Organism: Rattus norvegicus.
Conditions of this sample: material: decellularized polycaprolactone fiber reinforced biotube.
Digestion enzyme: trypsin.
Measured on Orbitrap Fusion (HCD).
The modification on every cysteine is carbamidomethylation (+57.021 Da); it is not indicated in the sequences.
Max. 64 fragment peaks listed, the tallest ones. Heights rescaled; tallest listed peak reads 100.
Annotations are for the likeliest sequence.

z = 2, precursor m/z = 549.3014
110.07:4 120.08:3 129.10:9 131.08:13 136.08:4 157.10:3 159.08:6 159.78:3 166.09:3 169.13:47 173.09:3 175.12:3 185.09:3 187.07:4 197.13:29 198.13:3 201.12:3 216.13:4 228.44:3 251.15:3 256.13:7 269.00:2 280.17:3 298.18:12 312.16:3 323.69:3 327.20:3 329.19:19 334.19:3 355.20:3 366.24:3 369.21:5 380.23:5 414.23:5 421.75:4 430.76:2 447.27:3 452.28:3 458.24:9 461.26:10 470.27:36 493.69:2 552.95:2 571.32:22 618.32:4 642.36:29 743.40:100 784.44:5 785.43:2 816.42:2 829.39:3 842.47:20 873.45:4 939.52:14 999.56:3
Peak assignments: 175.12 (y1) | 329.19 (y3) | 458.24 (y4) | 571.32 (y5) | 642.36 (y6) | 743.40 (y7) | 842.47 (y8) | 939.52 (y9) | 470.27 (y9++) | 159.08 (b2) | 256.13 (b3) | 355.20 (b4) | 312.16 (y3-NH3) | 461.26 (y9-H2O++) | 131.08 (a2) | 327.20 (a4) | 169.13 (int PV-CO) | 173.09 (int TA) | 197.13 (int PV) | 201.12 (int VT) | 298.18 (int PVT) | 369.21 (int APVT)
Proposed peptide: SAPVTALEPGR
Probability: 99%
Precursor error: +0.5 ppm
Explained intensity: 78%
Bond coverage: 8 of 10
Measured neutral mass: 1096.588 Da
Stretches of unproven order: S1-A2, P9-G10